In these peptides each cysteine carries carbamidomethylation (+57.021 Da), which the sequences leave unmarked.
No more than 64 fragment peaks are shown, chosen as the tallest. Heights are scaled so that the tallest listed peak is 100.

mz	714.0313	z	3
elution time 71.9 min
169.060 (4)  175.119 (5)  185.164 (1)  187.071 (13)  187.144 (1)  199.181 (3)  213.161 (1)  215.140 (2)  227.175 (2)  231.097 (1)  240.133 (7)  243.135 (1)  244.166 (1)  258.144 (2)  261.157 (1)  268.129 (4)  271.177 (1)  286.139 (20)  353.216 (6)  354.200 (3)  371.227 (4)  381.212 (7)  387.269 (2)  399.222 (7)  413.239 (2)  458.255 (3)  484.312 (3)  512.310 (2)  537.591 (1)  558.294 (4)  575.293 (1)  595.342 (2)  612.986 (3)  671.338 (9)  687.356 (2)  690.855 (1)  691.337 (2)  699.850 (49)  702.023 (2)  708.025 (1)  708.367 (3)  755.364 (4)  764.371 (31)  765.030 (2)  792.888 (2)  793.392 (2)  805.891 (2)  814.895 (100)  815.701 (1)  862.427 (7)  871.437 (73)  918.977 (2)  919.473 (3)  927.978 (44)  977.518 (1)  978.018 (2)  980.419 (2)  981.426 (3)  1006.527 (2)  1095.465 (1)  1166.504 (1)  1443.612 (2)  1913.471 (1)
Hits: {"EGVLLTEGPEAENREEVLR": "99%"}
Cleavages seen: 11 of 18
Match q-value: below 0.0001
Residues whose order the peaks leave open: E1-G2, P9-E10, A11-E12, N13-E16, V17-L18
Fragment assignments: 814.90 = y14++, 871.44 = y15++, 699.85 = y12++, 927.98 = y16++, 764.37 = y13++, 286.14 = b3, 187.07 = b2, 671.34 = y11++, 381.21 = b4-H2O, 399.22 = b4, 862.43 = y15-H2O++, 175.12 = y1, 371.23 = a4, 755.36 = y13-H2O++, 558.29 = y9++, 169.06 = b2-H2O, 268.13 = b3-H2O, 919.47 = y16-NH3++, 199.18 = int LL-CO, 484.31 = a5, 458.26 = y7++, 805.89 = y14-H2O++, 215.14 = int LT, 978.02 = y17++ isotope, 595.34 = b6-H2O, 227.18 = int LL, 258.14 = a3, 691.34 = y12-NH3++, 512.31 = b5, 918.98 = y16-H2O++, 387.27 = y3, 187.14 = int LT-CO, 213.16 = int VL, 977.52 = y17++, 708.03 = prec-H2O+++, 231.10 = int TE, 185.16 = int VL-CO, 271.18 = y2-NH3

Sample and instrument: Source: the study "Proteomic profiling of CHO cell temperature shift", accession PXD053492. organism=Cricetulus griseus. Experimental condition: strain: CHO-K1 (monoclonal antibody producing); material: cells; medium: SFM-II; treatment: temperature shift to 31 °C. Enzyme used for proteolysis: trypsin. The spectra come from Orbitrap Eclipse, and fragmentation was by HCD.